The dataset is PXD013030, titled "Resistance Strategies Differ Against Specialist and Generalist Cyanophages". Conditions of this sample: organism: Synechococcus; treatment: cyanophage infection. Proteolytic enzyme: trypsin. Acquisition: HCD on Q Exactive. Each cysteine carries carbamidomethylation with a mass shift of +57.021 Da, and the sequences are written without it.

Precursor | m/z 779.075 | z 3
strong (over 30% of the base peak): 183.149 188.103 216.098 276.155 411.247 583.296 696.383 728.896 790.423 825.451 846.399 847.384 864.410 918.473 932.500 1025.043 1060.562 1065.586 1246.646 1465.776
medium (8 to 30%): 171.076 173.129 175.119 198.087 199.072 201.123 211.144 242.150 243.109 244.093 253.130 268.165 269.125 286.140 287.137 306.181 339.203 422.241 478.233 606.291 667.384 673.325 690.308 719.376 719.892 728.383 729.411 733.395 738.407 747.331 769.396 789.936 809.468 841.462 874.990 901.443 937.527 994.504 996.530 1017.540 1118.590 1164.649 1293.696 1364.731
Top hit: NTAGQDVALTAEVQQLLGDHRV - 0.99
Molecular formula: C98H163N31O35 | Calculated mass: 2334.1928 Da | Cleavages seen: 17 of 21 | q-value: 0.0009 | Measured neutral mass: 2334.203 Da
Peak assignments:
- b2, 216.098
- y3, 411.247
- y15++, 825.451
- y19++, 1025.043
- y20++, 1060.562
- y5, 583.296
- a2, 188.103
- y6, 696.383
- y17++, 932.500
- y13, 1465.776
- y9, 1065.586
- y14++, 789.936
- y16++, 874.990
- y8, 937.527
- y12, 1364.731
- y11, 1293.696
- b2-H2O, 198.087
- internal-QD, 244.093
- y13++, 733.395
- internal-QL, 242.150
- y7, 809.468
- b3-H2O, 269.125
- y10, 1164.649
- internal-DVA, 286.140
- y18++, 996.530
- b3, 287.137
- b2-NH3, 199.072